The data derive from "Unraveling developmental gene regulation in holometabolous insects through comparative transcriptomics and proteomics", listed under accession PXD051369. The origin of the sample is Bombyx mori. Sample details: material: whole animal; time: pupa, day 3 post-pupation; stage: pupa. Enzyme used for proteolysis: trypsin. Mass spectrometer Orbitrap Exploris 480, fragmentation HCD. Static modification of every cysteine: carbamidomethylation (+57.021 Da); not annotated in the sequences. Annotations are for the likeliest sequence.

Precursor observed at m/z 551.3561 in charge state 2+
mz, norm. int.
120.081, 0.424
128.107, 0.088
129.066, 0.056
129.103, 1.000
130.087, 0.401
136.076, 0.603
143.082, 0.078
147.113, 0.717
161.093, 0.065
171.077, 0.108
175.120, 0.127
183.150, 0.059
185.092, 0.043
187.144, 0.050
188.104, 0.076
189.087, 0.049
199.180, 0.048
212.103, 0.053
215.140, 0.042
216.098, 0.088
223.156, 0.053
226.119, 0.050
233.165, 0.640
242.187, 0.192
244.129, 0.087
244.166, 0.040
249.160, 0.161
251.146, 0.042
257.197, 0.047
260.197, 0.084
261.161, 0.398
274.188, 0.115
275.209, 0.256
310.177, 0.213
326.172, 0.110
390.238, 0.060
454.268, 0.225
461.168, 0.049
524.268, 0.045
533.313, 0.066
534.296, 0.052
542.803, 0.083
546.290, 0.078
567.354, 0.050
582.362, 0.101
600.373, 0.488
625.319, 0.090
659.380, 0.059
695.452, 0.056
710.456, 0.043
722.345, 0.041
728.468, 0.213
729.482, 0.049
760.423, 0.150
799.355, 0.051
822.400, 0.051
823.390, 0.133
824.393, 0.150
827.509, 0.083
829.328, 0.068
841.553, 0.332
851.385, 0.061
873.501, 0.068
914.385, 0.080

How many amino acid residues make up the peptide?
It contains 9 residues.

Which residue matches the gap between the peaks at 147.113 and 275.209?
Observed 128.096, residue mass 128.095, matched to lysine (K).

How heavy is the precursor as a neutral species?
It is 1100.698 Da, since (m/z − 1.00728) × 2 gives that value.

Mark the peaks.
y1 at 147.11 | y2 at 275.21 | y3 at 390.24 | y5 at 600.37 | y6 at 728.47 | y7 at 841.55 | b2 at 261.16 | b7 at 827.51 | y1-H2O at 129.10 | y1-NH3 at 130.09 | y2-H2O at 257.20 | y6-H2O at 710.46 | b5-NH3 at 582.36 | b6-NH3 at 695.45 | a2 at 233.17 | IK internal at 242.19 | DK internal at 244.13 | PID internal at 326.17 | KPID internal at 454.27 | immonium F at 120.08

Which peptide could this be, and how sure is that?
FIIKPIDKK [99%]

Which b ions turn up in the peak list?
b2 and b7.

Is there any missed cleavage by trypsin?
Number missed: 1, directly after K8.

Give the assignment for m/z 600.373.
m/z 600.373 is identified as y5, representing the last 5 residues (PIDKK), charge 1+.

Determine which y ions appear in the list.
y1, y2, y3, y5, y6 and y7.